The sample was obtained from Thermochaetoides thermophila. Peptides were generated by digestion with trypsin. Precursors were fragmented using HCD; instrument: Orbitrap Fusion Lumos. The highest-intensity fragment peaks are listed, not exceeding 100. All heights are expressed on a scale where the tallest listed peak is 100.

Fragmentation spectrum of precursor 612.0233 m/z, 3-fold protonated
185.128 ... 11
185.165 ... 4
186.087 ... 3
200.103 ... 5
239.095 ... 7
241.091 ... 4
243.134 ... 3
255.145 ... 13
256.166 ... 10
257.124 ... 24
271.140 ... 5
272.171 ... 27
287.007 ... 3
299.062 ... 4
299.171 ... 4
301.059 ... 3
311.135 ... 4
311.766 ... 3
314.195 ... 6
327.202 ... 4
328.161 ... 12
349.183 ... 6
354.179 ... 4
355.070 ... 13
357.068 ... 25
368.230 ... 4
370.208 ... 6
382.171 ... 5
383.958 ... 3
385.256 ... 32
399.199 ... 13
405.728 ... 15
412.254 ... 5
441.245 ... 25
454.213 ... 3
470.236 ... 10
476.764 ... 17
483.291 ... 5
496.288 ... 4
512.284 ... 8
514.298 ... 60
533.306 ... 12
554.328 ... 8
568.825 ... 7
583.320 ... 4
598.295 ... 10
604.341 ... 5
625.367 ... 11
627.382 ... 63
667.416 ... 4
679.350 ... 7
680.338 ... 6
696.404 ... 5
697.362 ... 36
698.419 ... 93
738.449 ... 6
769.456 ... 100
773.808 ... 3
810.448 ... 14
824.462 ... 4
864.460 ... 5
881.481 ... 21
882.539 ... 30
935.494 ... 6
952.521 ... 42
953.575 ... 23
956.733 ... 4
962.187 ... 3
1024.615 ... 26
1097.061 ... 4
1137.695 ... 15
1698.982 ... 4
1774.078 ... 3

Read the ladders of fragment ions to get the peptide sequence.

Precursor m/z 612.0233, charge 3+, neutral mass 1833.048 Da.

y ions, from the C-terminus, starting at water plus a proton (19.018):
y2 272.171: +253.153 = a gap that may be P + R (this step gives no order)
y3 385.256: +113.085 = L/I
y4 514.298: +129.042 = E
y5 627.382: +113.084 = L/I
y6 698.419: +71.037 = A
y7 769.456: +71.037 = A
y8 882.539: +113.083 = L/I
y9 953.575: +71.036 = A
y10 1024.615: +71.040 = A
y11 1137.695: +113.080 = L/I
Gap between the last y ion and the whole peptide (MH+): 696.36 = an open gap

b ions in order from the N-terminus, measured from a proton (1.007):
b ion 257.124: +256.117 = possibly Q + Q
b ion 328.161: +71.037 = A
b ion 399.199: +71.038 = A
b ion 470.236: +71.037 = A
b ion 598.295: +128.059 = Q
b ion 697.362: +99.067 = V
b ion 810.448: +113.086 = L/I
b ion 881.481: +71.033 = A
b ion 952.521: +71.040 = A

Partial sequence: <256.117>AAAQVLAALAALEL<253.153>. I and L are not distinguished.

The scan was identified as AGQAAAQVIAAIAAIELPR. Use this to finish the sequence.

AGQ accounts for the 256.117 gap (calc. 256.117).
PR accounts for the 253.153 gap (calc. 253.154).
Its calculated mass is 1833.047 Da, and the precursor gives 1833.048.

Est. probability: 0.99
Ions assigned: 272.17 (y2 +PR), 385.26 (y3 +L), 514.30 (y4 +E), 627.38 (y5 +I), 314.20 (y5²⁺), 698.42 (y6 +A), 769.46 (y7 +A), 882.54 (y8 +I), 953.58 (y9 +A), 1024.62 (y10 +A), 1137.70 (y11 +I), 257.12 (b3 +AGQ), 328.16 (b4 +A), 399.20 (b5 +A), 470.24 (b6 +A), 598.30 (b7 +Q), 697.36 (b8 +V), 810.45 (b9 +I), 881.48 (b10 +A), 952.52 (b11 +A), 255.15 (y2-NH3), 368.23 (y3-NH3), 496.29 (y4-H2O), 311.14 (b4-NH3), 382.17 (b5-NH3), 679.35 (b8-H2O), 680.34 (b8-NH3), 864.46 (b10-NH3), 935.49 (b11-NH3), 185.13 (IA internal), 186.09 (GQ internal), 200.10 (QA internal), 243.13 (IE internal), 256.17 (IAA internal), 271.14 (QAA internal), 299.17 (AQV internal), 327.20 (AAIA internal), 370.21 (AAQV internal), 412.25 (AQVI internal)